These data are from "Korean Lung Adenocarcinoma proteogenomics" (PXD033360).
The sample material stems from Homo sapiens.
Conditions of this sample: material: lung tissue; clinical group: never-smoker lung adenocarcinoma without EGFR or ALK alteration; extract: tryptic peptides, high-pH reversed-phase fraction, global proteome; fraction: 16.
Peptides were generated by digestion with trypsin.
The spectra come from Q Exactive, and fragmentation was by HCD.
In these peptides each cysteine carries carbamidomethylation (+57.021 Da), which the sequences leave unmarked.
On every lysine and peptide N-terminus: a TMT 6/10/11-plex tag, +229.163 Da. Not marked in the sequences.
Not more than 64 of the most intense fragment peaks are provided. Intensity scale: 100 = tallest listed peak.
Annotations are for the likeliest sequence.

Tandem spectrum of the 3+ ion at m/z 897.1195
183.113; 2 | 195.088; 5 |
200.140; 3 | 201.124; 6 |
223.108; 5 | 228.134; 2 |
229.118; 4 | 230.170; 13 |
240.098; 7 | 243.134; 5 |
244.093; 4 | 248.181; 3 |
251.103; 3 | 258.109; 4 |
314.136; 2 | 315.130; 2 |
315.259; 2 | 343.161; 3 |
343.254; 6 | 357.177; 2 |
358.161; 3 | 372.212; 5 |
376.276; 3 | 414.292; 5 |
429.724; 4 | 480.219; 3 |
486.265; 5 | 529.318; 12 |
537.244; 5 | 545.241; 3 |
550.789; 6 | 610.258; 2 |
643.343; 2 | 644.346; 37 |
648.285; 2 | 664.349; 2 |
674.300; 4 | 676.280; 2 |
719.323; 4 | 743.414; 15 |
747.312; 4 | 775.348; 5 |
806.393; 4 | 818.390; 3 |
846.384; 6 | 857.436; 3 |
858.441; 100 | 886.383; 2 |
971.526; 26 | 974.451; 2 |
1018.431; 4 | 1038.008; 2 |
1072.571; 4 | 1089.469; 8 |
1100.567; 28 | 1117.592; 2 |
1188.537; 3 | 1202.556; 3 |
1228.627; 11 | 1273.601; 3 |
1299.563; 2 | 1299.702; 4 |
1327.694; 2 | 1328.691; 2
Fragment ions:
b6	858.441
b4	644.346
b8	1100.567
b7	971.526
b5	743.414
whole tag	230.170
b3	529.318
b9	1228.627
int(EQ-H2O)	240.098
b1	343.254
int(DL-CO)	201.124
int(LE)	243.134
b2	414.292
int(HG)	195.088
int(EQ)	258.109
a10	1299.702
int(NE)	244.093
int(DL)	229.118
a8	1072.571
int(QV-CO)	200.140
int(DLE)	358.161
y13-H2O	1273.601
int(VGAD)	343.161
b10 iso1	1328.691
b10	1327.694
int(ANE)	315.130
int(QV)	228.134
int(EQV)	357.177
a1	315.259
Candidates: {"LADDVDLEQVANETHGHVGADLAA": "90%"}
Modified residues: only the fixed ones; Calculated mass: 2688.3194 Da; Precursor mass error: +6.4 ppm; Bond coverage: 10 of 23; Protein: Transitional endoplasmic reticulum ATPase (VCP, P55072); Location: 390-413; Measured neutral mass: 2688.337 Da